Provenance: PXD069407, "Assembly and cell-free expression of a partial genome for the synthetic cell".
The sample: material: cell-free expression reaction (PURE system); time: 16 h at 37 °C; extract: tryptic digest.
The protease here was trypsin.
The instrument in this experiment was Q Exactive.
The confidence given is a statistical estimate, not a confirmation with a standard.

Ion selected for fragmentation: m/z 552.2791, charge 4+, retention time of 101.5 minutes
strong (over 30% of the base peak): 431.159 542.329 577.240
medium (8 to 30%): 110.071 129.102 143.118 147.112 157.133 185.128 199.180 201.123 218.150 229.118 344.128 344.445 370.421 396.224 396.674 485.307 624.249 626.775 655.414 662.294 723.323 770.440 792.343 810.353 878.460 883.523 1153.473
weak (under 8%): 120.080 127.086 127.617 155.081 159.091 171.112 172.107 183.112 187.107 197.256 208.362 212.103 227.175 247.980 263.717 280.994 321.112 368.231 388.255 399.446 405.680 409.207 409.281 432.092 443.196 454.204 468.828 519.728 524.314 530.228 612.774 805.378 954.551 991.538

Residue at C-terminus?
K, lysine.

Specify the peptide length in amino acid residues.
Its length is 21 residues.

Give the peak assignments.
147.112 -> y1 +K; 218.150 -> y2 +A; 388.255 -> y4 +GL; 485.307 -> y5 +P; 542.329 -> y6 +G; 655.414 -> y7 +I; 770.440 -> y8 +D; 883.523 -> y9 +L; 624.249 -> b5; 723.323 -> b6 +V; 810.353 -> b7 +S; 405.680 -> b7++; 454.204 -> b8++ +P; 519.728 -> b9++ +M; 1153.473 -> b10 +D; 577.240 -> b10++; 626.775 -> b11++ +V; 662.294 -> b12++ +A; 129.102 -> y1-H2O; 201.123 -> y2-NH3; 792.343 -> b7-H2O; 396.674 -> b7-H2O++; 127.086 -> internal-GP-CO; 143.118 -> internal-AV-CO; 155.081 -> internal-GP; 157.133 -> internal-AL-CO; 171.112 -> internal-AV; 185.128 -> internal-AL; 187.107 -> internal-VS; 212.103 -> internal-GPG; 229.118 -> internal-LD; 344.128 -> internal-PMD; 431.159 -> internal-SPMD; 443.196 -> internal-PMDV; 110.071 -> H immonium

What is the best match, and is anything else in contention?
{"HYDHAVSPMDVALDIGPGLAK": "99%"}

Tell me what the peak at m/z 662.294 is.
The m/z 662.294 peak is b12++, meaning the first 12 residues (HYDHAVSPMDVA), charge 2+.

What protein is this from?
Threonine--tRNA ligase (thrS, Q8XE27, Escherichia coli), residues 13 to 33.

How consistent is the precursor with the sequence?
Theoretical m/z = 552.2795, thus error = -0.7 ppm.